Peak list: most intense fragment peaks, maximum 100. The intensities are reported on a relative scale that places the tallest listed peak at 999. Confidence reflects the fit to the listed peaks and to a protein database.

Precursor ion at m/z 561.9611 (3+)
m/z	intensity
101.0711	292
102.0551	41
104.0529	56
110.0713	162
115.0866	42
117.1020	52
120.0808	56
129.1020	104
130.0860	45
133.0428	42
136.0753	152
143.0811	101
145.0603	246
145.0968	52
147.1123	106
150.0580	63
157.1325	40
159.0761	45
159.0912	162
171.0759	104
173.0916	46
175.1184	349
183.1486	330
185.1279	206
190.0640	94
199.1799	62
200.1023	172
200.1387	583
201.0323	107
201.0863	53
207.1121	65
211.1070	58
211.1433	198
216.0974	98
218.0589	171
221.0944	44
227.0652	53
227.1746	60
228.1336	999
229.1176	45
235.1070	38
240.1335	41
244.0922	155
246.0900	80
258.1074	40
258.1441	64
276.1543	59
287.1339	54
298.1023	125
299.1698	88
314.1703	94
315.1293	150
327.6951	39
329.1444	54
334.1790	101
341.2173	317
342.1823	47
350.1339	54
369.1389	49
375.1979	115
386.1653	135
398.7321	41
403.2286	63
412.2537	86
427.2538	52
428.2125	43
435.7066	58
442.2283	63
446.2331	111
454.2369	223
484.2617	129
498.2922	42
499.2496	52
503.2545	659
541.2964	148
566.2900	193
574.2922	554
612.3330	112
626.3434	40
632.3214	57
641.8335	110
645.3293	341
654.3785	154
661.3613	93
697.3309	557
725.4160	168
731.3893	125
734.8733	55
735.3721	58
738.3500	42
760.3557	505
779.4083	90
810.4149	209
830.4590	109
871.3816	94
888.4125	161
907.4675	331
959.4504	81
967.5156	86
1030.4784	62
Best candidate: VQAELLAAQDAAGAAER (prob. 0.99)
PTMs: none; Formula: C70H118N22O26; Calculated mass: 1682.8588 Da; Precursor mass error: +1.6 ppm; Explained intensity: 47%; Bonds covered: 14 of 16; Observed mass: 1682.861 Da; Residues whose order the peaks leave open: V1-Q2, A15-E16
Interpreted peaks: 101.0711 = Q immonium; 102.0551 = E immonium; 175.1184 = y1+; 200.1023 = int. AAG; 200.1387 = a2+; 211.1070 = b2-NH3+; 228.1336 = b2+; 258.1074 = int. DAA; 287.1339 = y2-NH3+; 299.1698 = b3+; 314.1703 = int. AEL; 315.1293 = int. AQD; 329.1444 = int. QAE; 375.1979 = y3+; 386.1653 = int. AAQD; 427.2538 = int. AELL; 428.2125 = b4+; 435.7066 = y9-H2O++; 442.2283 = int. QAEL; 446.2331 = y4+; 503.2545 = y5+; 541.2964 = b5+; 574.2922 = y6+; 645.3293 = y7+; 654.3785 = b6+; 725.4160 = b7+; 760.3557 = y8+; 871.3816 = y9-NH3+; 888.4125 = y9+; 959.4504 = y10+; 1030.4784 = y11+

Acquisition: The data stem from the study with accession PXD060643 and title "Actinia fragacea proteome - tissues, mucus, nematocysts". The sample is from Actinia fragacea. Experimental condition: material: nematocysts; extract: SDT buffer protein extract, trypsin digest. The digestion used trypsin. Instrument of acquisition: Q Exactive HF.